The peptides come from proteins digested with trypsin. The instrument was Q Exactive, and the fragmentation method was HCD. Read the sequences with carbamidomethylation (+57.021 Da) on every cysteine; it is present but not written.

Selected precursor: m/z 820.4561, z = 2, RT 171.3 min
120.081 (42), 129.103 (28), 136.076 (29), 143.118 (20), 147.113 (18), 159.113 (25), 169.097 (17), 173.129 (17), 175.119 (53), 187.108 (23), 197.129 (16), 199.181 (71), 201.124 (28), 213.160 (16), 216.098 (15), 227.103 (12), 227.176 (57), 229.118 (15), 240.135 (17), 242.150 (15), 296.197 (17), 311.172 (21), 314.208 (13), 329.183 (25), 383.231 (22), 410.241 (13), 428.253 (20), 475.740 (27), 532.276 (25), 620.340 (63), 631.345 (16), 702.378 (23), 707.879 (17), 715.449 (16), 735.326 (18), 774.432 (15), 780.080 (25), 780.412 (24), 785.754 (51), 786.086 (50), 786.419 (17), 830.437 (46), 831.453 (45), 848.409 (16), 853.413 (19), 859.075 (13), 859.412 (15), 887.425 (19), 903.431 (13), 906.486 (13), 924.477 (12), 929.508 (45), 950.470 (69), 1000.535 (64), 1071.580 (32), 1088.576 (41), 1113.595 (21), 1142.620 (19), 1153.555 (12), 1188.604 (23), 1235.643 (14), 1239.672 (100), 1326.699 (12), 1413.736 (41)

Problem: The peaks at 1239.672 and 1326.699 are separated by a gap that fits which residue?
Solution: With a residue mass of 87.032, serine (S) matches the gap of 87.027.

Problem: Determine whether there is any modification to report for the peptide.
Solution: No.

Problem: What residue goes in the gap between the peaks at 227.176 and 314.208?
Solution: The gap equals 87.032 and corresponds to serine (S), which has a residue mass of 87.032.

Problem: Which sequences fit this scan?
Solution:
#1 LLSSPAAAVQAVELDR: 0.99

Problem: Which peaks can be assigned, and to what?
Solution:
169.097	internal PA
173.129	internal LS-CO
175.119	y1
199.181	a2
201.124	internal LS
227.176	b2
229.118	internal VE
240.135	internal PAA
242.150	internal AAV
296.197	b3-H2O
311.172	internal PAAA
314.208	b3
383.231	b4-H2O
410.241	internal PAAAV
532.276	y4
620.340	y12++
631.345	y5
702.378	y6
830.437	y7
929.508	y8
1000.535	y9
1071.580	y10
1142.620	y11
1239.672	y12
1326.699	y13
1413.736	y14

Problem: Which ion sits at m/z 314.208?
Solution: At m/z 314.208: b3, corresponding to the first 3 residues (LLS), charge 1+.

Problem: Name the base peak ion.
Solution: You are looking at y12 at m/z 1239.672, which corresponds to the last 12 residues (PAAAVQAVELDR), charge 1+.